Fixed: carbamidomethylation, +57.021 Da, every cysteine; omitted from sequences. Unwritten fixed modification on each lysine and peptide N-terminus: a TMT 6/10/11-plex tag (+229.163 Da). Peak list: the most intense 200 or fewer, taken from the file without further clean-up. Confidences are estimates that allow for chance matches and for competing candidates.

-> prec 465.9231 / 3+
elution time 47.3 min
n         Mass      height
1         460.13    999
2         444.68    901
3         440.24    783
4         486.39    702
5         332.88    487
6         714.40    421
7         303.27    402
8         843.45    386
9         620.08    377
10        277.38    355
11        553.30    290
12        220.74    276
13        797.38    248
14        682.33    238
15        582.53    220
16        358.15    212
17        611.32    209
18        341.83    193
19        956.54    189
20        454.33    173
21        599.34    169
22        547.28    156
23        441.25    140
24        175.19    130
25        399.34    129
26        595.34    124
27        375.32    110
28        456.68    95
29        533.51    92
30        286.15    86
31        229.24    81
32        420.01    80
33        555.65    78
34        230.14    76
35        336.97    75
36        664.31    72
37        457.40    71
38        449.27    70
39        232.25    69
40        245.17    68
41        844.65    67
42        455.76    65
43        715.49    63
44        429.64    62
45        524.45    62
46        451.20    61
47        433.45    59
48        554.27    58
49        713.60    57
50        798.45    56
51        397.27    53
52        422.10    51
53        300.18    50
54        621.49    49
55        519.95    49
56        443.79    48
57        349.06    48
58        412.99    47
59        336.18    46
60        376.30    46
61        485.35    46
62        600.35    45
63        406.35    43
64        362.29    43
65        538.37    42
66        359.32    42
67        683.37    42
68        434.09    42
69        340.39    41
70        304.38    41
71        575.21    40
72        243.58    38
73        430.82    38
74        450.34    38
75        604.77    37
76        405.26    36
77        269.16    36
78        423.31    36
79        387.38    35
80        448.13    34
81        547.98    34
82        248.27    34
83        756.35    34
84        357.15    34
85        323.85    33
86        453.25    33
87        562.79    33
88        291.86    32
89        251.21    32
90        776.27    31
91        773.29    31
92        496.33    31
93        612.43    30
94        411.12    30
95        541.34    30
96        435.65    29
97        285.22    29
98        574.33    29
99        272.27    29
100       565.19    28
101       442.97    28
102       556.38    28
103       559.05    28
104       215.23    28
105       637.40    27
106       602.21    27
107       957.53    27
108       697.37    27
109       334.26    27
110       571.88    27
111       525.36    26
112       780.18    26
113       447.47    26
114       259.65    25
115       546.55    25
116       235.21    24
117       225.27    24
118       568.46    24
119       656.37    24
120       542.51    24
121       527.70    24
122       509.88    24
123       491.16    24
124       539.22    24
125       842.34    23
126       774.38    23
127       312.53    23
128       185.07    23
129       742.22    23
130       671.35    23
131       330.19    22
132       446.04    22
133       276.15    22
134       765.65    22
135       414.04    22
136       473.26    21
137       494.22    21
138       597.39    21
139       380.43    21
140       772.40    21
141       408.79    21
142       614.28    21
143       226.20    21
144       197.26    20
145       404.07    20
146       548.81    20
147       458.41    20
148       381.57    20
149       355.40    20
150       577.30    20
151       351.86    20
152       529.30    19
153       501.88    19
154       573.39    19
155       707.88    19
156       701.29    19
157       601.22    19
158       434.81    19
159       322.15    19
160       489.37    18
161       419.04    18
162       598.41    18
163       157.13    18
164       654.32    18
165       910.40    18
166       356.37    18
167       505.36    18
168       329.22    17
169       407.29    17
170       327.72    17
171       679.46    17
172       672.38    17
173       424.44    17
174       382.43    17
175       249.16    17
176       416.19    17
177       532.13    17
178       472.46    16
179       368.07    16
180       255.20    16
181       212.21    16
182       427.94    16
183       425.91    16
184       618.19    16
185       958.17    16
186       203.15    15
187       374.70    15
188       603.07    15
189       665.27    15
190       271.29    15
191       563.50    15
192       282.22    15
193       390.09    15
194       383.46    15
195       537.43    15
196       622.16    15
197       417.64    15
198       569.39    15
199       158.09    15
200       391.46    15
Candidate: QQLDELHQR
Estimated probability: 99%
Mods: only the fixed ones | Explained intensity: 52% | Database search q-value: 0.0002 | Protein: Cilia- and flagella-associated protein 57 (PAPYR_6134, A0ABQ8UFZ9) | Protein's organism: Paratrimastix pyriformis | Neutral mass: 1394.747 Da | Order not shown by the fragments: none
Fragment assignments:
175.19 y1
220.74 y3++
277.38 y4++
286.15 y2-NH3
303.27 y2
332.88 y5-H2O++
341.83 y5++
358.15 b1
359.32 b1 M+1
399.34 y6++
440.24 y3
441.25 y3 M+1
460.13 p-H2O+++
486.39 b2
547.28 b7++
553.30 y4
554.27 y4 M+1
599.34 b3
600.35 b3 M+1
611.32 b8++
682.33 y5
683.37 y5 M+1
714.40 b4
715.49 b4 M+1
797.38 y6
798.45 y6 M+1
843.45 b5
844.65 b5 M+1
956.54 b6
957.53 b6 M+1

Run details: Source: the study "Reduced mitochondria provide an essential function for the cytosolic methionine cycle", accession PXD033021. Sample species: Paratrimastix pyriformis. Digestion enzyme: trypsin. Spectra were acquired by CID fragmentation; the instrument was Orbitrap Fusion. Fragment masses are of low resolution, good to about 0.5 m/z.